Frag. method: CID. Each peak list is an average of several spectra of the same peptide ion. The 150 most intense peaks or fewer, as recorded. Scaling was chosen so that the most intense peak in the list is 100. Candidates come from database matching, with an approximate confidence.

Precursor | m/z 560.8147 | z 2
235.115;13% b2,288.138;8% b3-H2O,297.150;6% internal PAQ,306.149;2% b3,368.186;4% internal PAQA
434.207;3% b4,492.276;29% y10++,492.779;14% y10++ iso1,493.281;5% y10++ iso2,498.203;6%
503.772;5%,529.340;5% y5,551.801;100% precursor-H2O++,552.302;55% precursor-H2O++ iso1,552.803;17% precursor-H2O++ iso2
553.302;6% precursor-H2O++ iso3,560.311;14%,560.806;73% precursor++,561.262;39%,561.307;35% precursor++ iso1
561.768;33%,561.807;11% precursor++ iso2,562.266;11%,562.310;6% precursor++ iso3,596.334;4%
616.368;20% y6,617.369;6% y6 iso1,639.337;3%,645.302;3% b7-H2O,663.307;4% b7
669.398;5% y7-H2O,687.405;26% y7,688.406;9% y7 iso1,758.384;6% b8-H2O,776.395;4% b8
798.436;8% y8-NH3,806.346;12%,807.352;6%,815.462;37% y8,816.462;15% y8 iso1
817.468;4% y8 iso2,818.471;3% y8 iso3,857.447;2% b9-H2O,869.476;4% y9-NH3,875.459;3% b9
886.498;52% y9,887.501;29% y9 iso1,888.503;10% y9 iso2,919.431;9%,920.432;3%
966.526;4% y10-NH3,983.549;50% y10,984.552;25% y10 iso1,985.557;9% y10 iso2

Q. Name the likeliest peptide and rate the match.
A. HPAQASALVAR (confidence 99%)

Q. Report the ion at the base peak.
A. The peak at m/z 551.801 belongs to precursor-H2O++, i.e. the whole peptide after loss of water.

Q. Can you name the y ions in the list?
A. y5, y6, y7, y8, y9 and y10.

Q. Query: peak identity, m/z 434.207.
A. You are looking at b4 at m/z 434.207, which corresponds to the first 4 residues (HPAQ), charge 1+.

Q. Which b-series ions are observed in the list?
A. b2, b3, b4, b7, b8 and b9.